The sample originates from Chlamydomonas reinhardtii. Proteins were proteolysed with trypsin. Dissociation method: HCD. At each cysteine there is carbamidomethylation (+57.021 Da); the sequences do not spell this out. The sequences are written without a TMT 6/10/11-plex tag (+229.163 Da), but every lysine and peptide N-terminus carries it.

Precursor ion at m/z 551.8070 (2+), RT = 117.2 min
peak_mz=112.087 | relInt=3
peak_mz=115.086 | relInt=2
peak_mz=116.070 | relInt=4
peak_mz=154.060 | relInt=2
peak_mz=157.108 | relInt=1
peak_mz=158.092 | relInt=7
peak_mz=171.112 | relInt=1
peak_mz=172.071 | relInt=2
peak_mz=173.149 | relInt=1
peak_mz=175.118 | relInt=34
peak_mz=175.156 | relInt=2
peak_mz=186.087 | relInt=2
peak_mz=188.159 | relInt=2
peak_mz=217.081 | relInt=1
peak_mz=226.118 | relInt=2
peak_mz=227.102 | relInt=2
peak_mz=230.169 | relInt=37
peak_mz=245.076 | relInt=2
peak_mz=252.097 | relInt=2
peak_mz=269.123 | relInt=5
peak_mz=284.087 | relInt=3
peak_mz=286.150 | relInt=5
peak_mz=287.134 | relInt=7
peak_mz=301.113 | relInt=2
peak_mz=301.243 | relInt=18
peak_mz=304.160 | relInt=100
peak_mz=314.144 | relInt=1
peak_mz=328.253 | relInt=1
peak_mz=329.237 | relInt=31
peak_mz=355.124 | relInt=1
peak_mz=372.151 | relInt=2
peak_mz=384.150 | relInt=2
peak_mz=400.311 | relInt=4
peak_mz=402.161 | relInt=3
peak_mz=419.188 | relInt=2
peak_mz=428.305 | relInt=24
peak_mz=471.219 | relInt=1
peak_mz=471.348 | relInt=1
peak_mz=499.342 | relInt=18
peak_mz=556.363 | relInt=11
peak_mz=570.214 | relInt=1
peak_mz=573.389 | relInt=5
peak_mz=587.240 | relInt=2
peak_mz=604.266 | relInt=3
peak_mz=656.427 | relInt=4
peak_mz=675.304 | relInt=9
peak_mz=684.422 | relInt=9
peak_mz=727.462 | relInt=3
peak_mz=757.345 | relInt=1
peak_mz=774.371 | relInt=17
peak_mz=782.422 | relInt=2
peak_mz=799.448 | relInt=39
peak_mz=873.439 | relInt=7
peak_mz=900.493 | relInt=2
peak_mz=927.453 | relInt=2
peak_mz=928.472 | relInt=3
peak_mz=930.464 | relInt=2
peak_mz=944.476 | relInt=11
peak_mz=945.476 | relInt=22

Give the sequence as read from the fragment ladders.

The neutral mass calculated from the precursor m/z 551.8070 and charge 2+ is 1101.599 Da.

y series | from C-terminus | start H2O + H+ (19.018):
y1 175.118: +156.100 = R
y2 304.160: +129.042 = E
y3 419.188: +115.028 = D
y5 604.266: +185.078 = a mass that would fit A + N, or G + Q
y6 675.304: +71.038 = A
y7 774.371: +99.067 = V
Gap between the last y ion and the whole peptide (MH+): 328.24 = V with the terminal +229.16

We read the b series from the N-terminus, starting from a proton (1.007):
b1 329.237: +328.230 = V with the terminal +229.16
b2 428.305: +99.068 = V
b3 499.342: +71.037 = A
b4 556.363: +57.021 = G
b5 684.422: +128.059 = Q
b6 799.448: +115.026 = D
From the end of the b ladder to the whole peptide (MH+, less water): 285.15 = a mass that would fit E + R, or V + W

The matching peptide is VVAGQDER; 1101.598 Da is its calculated mass.

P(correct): 0.99
Fragment ions:
immonium R-NH3: 112.087
y1-H2O+: 157.108
y1-NH3+: 158.092
internal-VA: 171.112
y1+: 175.118
internal-GQ: 186.087
internal-DE-CO: 217.081
cleaved tag: 230.169
internal-DE: 245.076
y2-H2O+: 286.150
y2-NH3+: 287.134
internal-GQD: 301.113
a1+: 301.243
y2+: 304.160
b1+: 329.237
internal-AGQD: 372.151
a2+: 400.311
y3-NH3+: 402.161
y3+: 419.188
b2+: 428.305
a3+: 471.348
b3+: 499.342
b4+: 556.363
y5-NH3+: 587.240
y5+: 604.266
a5+: 656.427
y6+: 675.304
b5+: 684.422
y7-NH3+: 757.345
y7+: 774.371
b6-NH3+: 782.422
b6+: 799.448